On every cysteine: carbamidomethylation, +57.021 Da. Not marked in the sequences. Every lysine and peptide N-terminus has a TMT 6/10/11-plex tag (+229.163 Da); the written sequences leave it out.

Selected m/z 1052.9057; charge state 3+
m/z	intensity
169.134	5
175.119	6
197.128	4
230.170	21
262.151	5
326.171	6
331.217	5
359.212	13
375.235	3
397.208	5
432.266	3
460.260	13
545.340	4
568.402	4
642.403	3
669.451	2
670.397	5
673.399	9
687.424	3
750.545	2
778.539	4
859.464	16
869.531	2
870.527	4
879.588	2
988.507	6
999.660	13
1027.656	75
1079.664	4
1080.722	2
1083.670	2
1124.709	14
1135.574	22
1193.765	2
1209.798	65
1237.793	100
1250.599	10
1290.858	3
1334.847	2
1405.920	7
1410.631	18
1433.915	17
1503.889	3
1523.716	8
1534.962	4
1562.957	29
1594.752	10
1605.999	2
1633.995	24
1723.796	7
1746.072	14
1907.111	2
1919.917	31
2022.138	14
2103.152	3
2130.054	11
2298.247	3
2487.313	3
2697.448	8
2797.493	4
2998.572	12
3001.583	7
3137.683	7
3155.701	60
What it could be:
#1 ETPLKPIPVEALCDFEGEQGLISR, firm
Modified residues: only the fixed ones
Formula: C135[13C]8H232N32[15N]2O43S
Monoisotopic mass: 3155.6942 Da
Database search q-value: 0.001
Protein match: Periplakin (PPL, O60437)
Taxon: Homo sapiens
Neutral mass: 3155.695 Da
Order taken from the database: P3-L4, G17-E18, G20-L21
Explained peaks: 169.134 [internal-PV-CO]; 175.119 [y1]; 197.128 [internal-PV]; 230.170 [whole tag]; 262.151 [y2]; 326.171 [internal-PVE]; 331.217 [a1]; 359.212 [b1]; 375.235 [y3]; 397.208 [internal-PVEA]; 432.266 [a2]; 460.260 [b2]; 545.340 [y5]; 568.402 [internal-PLK]; 642.403 [a4]; 669.451 [internal-TPLK]; 670.397 [b4]; 673.399 [y6]; 778.539 [internal-PLKPI]; 859.464 [y8]; 988.507 [y9]; 999.660 [a5]; 1027.656 [b5]; 1124.709 [b6]; 1135.574 [y10]; 1209.798 [a7]; 1237.793 [b7]; 1250.599 [y11]; 1334.847 [b8]; 1405.920 [a9]; 1410.631 [y12]; 1433.915 [b9]; 1523.716 [y13]; 1534.962 [a10]; 1562.957 [b10]; 1594.752 [y14]; 1605.999 [a11]; 1633.995 [b11]; 1723.796 [y15]; 1907.111 [b13]; 1919.917 [y17]; 2022.138 [b14]; 2130.054 [y19]; 2298.247 [b16]; 2487.313 [y20]; 2697.448 [y22]

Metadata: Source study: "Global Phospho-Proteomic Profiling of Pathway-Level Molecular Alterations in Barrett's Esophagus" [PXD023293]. Taxon: Homo sapiens. Sample details: material: esophageal biopsy; multiplexed: Barrett's esophagus, paired adjacent normal and non-Barrett's control biopsies. Digested with trypsin. MS instrument: Q Exactive HF-X. Where isotope peaks gave a fragment's charge, it was converted to its singly charged m/z.